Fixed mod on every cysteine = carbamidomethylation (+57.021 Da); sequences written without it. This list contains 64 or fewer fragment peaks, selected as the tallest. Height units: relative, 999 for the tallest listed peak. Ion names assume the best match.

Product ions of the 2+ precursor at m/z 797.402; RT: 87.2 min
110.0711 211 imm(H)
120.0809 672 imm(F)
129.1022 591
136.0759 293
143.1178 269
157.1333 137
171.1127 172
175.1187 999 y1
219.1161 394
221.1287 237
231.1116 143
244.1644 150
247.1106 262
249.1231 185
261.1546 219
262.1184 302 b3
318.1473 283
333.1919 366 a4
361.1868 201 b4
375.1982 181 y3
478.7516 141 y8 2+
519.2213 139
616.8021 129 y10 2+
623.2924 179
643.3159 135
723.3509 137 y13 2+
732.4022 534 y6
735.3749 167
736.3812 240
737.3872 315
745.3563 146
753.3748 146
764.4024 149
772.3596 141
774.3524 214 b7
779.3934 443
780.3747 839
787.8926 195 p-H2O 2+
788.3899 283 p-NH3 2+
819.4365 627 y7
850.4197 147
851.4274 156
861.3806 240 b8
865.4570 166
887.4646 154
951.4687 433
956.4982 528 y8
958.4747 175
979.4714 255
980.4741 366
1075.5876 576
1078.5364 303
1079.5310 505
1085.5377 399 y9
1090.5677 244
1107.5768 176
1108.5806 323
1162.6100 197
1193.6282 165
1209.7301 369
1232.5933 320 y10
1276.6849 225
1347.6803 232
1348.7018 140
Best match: FGGVFEHSPFIAER isolated at M+1
Confidence in the match: 90%
Residues whose order the peaks leave open: P9-I11, A12-E13
Looks chimeric with: M[Oxidation]VANSPLTGSLQGFR, charge 2, m/z 797.41; its peaks: b2 247.1106, b3 318.1473, b5 519.2213, y7 764.4024, y8 865.4570, y10 1075.5876

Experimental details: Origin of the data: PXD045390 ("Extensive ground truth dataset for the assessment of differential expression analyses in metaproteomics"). Proteolysis was carried out with trypsin. Instrument and fragmentation method: Orbitrap Exploris 480, HCD.